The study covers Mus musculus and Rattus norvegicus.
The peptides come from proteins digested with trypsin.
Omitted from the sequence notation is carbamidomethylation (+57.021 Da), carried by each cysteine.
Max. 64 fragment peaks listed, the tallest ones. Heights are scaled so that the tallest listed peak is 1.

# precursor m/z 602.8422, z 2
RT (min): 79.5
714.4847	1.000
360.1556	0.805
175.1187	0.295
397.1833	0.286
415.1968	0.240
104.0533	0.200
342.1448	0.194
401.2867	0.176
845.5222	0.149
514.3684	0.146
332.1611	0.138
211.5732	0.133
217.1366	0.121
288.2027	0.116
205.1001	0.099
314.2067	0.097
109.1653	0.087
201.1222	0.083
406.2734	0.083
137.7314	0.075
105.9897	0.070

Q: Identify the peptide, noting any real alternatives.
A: (pyro)-QFTMISLIIR
Estimated confidence: 0.99

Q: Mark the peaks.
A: y6 (714.4847); b3 (360.1556); y1 (175.1187); imm. M (104.0533); b3-H2O (342.1448); y3 (401.2867); y7 (845.5222); y4 (514.3684); a3 (332.1611); y2 (288.2027); int ISL (314.2067); int IS (201.1222)

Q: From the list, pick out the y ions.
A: y1, y2, y3, y4, y6 and y7.